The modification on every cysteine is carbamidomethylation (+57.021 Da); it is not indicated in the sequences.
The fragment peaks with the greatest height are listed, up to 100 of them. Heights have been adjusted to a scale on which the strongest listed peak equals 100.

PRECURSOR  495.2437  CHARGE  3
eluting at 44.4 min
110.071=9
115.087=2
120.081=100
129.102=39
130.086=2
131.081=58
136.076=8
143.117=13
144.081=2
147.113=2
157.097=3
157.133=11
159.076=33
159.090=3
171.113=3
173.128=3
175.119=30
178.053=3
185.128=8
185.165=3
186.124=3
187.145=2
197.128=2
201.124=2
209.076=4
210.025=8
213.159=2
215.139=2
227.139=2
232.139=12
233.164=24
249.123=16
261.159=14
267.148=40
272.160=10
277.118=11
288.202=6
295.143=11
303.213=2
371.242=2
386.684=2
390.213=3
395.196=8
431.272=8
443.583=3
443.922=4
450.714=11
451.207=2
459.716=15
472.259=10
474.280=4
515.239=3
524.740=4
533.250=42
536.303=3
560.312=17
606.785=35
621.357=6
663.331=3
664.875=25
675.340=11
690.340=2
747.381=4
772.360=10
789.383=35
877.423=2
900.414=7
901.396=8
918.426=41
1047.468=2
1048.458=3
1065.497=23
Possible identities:
- SAIFFENDEQKR | 0.99
Elemental formula: C65H98N18O22 | Precursor mass error: -0.7 ppm | Share of listed intensity explained: 76% | Bonds covered: 10 of 11 | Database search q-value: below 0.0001 | Measured neutral mass: 1482.709 Da | Order not shown by the fragments: S1-A2
Explained peaks:
175.119 → y_1
303.213 → y_2
431.272 → y_3
560.312 → y_4
675.340 → y_5
789.383 → y_6
395.196 → y_6 2+
918.426 → y_7
459.716 → y_7 2+
1065.497 → y_8
533.250 → y_8 2+
606.785 → y_9 2+
663.331 → y_10 2+
159.076 → b_2
272.160 → b_3
772.360 → y_6-NH3
386.684 → y_6-NH3 2+
900.414 → y_7-H2O
901.396 → y_7-NH3
450.714 → y_7-H2O 2+
451.207 → y_7-NH3 2+
1048.458 → y_8-NH3
524.740 → y_8-NH3 2+
131.081 → a_2
157.133 → AI-CO internal
185.128 → AI internal
233.164 → IF-CO internal
249.123 → FE-CO internal
261.159 → IF internal
267.148 → FF-CO internal
277.118 → FE internal
295.143 → FF internal
120.081 → imm. F

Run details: Species: Amycolatopsis mediterranei S699. The digestion used trypsin. Instrument | Q Exactive.